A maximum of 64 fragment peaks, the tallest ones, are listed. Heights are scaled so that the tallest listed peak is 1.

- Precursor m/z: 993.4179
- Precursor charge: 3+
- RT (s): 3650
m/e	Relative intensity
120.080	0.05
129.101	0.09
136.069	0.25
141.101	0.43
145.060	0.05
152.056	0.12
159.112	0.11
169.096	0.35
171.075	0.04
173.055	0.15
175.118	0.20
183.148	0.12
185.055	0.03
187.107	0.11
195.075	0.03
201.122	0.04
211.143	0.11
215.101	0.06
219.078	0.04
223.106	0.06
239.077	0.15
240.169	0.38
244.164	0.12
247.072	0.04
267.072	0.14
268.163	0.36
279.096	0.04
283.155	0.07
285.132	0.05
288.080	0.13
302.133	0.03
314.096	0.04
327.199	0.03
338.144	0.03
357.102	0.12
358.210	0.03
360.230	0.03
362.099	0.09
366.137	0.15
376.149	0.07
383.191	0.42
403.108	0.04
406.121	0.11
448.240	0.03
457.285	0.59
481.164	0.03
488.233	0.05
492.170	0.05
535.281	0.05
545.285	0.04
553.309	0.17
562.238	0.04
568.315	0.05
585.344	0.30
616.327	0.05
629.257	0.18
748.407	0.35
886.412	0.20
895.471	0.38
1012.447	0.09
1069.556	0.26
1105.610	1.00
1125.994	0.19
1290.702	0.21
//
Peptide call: S[Phospho]VVDMDLDDTDDGDDNAPLFYQPGKR
ID confidence: firm, 99%
Alternative assignments: none
PTMs: phosphorylation on S1 | Monoisotopic mass: 2977.2325 Da | Mass error: -0.2 ppm | Bonds covered: 12 of 25 | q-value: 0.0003 | Source protein: E3 ubiquitin-protein ligase UBR5 (UBR5, O95071) | Position in protein: 2486-2511 | Species: Homo sapiens | Precursor neutral mass: 2977.232 Da | Residues whose order the peaks leave open: S1-V2, M5-D8, D9-D15, N16-A17, P18-L19, G24-K25
Fragment matches:
175.12: y1
360.23: y3
457.29: y4
585.34: y5
748.41: y6
895.47: y7
448.24: y7(2+)
1105.61: y9
553.31: y9(2+)
1290.70: y11
1012.45: y18(2+)
267.07: b2
366.14: b3
481.16: b4
568.32: y5-NH3
169.10: b2-H3PO4
268.16: b3-H3PO4
383.19: b4-H3PO4
629.26: b6-H3PO4
239.08: a2
338.14: a3
145.06: int DG-CO
173.06: int DG
183.15: int PL-CO
187.11: int VD-CO
211.14: int PL
215.10: int VD
219.08: int DM-CO
247.07: int DM
288.08: int DDG
358.21: int PLF
362.10: int DMD
403.11: int DDGD
120.08: F immonium

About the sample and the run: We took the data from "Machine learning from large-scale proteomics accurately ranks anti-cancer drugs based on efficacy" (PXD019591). In terms of species, the sample is from Homo sapiens. Cleavage enzyme: trypsin. Measurements were performed with Q Exactive Plus as the instrument.